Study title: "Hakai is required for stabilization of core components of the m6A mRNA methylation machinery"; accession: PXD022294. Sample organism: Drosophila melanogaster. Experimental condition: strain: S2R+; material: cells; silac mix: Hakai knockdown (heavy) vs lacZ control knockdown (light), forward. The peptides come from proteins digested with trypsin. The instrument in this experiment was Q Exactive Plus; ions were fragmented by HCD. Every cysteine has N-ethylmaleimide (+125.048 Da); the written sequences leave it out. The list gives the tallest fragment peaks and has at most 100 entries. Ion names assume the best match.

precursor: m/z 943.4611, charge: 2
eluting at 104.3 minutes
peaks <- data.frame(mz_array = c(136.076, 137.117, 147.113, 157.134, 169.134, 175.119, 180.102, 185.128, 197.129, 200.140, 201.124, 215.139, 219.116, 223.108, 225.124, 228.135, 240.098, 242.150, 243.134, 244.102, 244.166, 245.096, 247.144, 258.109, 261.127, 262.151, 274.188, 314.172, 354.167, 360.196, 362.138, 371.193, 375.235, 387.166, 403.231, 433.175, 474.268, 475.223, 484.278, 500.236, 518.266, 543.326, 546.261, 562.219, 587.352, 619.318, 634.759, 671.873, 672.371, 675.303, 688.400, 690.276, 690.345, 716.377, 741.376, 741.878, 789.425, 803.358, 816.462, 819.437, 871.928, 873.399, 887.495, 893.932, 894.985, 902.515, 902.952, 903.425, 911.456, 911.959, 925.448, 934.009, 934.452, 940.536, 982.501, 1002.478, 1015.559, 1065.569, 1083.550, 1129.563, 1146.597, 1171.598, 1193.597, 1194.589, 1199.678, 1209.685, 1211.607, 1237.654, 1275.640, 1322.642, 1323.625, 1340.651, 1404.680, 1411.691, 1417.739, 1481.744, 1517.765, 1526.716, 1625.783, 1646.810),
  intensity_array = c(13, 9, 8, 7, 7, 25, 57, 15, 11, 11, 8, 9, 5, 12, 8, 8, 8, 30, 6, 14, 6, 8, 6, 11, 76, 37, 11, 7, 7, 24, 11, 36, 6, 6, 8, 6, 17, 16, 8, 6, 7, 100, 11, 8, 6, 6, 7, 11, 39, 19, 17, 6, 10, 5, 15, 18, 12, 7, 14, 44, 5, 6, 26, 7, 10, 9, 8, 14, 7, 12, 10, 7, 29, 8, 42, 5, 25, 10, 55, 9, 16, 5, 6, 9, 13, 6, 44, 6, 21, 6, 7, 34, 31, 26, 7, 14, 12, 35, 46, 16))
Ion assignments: 136.076 [Y immonium]; 157.134 [int. AI-CO]; 175.119 [y1]; 185.128 [int. AI]; 197.129 [b2-CH4SO]; 201.124 [int. IS]; 240.098 [int. EQ-H2O]; 258.109 [int. EQ]; 261.127 [b2]; 262.151 [y2]; 360.196 [b3]; 362.138 [int. M[Oxidation]VD]; 375.235 [y3]; 433.175 [int. M[Oxidation]VDA]; 475.223 [b4]; 518.266 [a5]; 543.326 [y5]; 546.261 [b5]; 672.371 [y6]; 675.303 [b6]; 803.358 [b7]; 819.437 [y7]; 911.456 [parent-CH4SO++]; 911.959 [parent-CH4SO++ iso1]; 934.452 [parent-H2O++]; 982.501 [y8]; 1083.550 [y9]; 1193.597 [y10-H2O]; 1194.589 [y10-NH3]; 1211.607 [y10]; 1322.642 [y11-H2O]; 1323.625 [y11-NH3]; 1340.651 [y11]; 1411.691 [y12]; 1526.716 [y13]; 1625.783 [y14]
Suggested sequence: IM[Oxidation]VDAEQTYFQ[Deamidated]PAISR
Estimated probability: 99%
Calculated monoisotopic mass: 1884.8928 Da; Bond coverage: 13 of 15; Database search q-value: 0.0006; Observed mass: 1884.908 Da; Order not fixed by the main ion series: I1-M2, P12-A13